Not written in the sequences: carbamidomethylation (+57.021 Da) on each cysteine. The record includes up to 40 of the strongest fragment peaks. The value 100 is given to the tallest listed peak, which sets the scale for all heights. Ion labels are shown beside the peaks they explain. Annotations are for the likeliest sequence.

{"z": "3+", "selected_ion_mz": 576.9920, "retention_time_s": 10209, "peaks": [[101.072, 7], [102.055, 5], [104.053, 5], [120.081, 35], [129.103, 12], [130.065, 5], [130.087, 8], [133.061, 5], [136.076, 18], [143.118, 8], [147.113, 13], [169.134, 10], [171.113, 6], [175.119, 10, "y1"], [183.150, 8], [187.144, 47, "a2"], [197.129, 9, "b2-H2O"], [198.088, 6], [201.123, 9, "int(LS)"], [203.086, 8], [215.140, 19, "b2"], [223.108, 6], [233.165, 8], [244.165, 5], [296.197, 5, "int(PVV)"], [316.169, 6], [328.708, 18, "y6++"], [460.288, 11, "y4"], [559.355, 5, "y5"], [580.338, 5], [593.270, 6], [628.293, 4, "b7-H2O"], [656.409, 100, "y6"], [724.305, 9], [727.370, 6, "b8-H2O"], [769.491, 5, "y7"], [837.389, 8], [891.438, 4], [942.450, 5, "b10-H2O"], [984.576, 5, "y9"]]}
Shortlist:
- TLSADASVNTLPVVVSR 0.90
Mods: none; Formula: C74H129N21O26; Error: +7.2 ppm; Matched intensity: 54%; Bond coverage: 7 of 16; Source protein: La-related protein 4B (LARP4B, Q92615); Protein positions: 566-582; Measured neutral mass: 1727.954 Da; Stretches of unproven order: T1-L2, S3-V8, N9-T10, V14-S16

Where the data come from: Sample from Homo sapiens. Experimental condition: material: cell line; strain: TOV112D. The protease here was trypsin. For these spectra the fragmentation method was HCD.